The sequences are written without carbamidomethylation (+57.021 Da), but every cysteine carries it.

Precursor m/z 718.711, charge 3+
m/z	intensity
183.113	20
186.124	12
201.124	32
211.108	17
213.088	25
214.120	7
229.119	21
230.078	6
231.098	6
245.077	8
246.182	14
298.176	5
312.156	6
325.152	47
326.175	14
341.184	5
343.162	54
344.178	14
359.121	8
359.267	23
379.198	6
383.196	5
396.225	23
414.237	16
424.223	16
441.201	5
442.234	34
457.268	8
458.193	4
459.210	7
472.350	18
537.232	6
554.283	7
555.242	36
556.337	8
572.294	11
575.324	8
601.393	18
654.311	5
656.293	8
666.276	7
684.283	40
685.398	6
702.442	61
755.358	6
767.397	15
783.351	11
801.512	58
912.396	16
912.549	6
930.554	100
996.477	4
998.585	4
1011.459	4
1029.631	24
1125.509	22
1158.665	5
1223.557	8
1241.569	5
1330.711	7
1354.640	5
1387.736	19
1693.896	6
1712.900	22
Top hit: EVNVPDIGGDEVEVTEILVK [99%]
Modifications: none; Chemical formula: C94H156N22O35; Monoisotopic mass: 2153.1103 Da; Neutral mass: 2153.111 Da; Residues the ladder does not order: E1-V2, P5-D6, G9-D10, V19-K20
Peaks accounted for:
246.182	y2
359.267	y3
472.350	y4
601.393	y5
702.442	y6
801.512	y7
930.554	y8
1029.631	y9
1158.665	y10
1330.711	y12
1387.736	y13
1712.900	y16
229.119	b2
343.162	b3
442.234	b4
654.311	b6
767.397	b7
1125.509	b11
912.549	y8-H2O
457.268	y8-NH3++
211.108	b2-H2O
325.152	b3-H2O
424.223	b4-H2O
201.124	a2
414.237	a4
186.124	int VN-CO
213.088	int PD
214.120	int VN
230.078	int GGD
231.098	int TE
245.077	int DE
312.156	int VPD
326.175	int PDI
359.121	int GGDE
383.196	int PDIG
459.210	int EVTE
555.242	int PDIGGD

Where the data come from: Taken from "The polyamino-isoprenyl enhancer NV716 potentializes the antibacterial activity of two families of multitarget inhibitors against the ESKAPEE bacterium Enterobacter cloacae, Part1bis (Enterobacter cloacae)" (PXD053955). The sample was obtained from Enterobacter cloacae. The sample: strain: ATCC 23355; material: cell lysate; extract: streptavidin enrichment of click-labelled proteins. Proteins were proteolysed with trypsin. Acquisition instrument: Q Exactive Plus. The software merged each recognised isotope cluster into one peak at charge 1.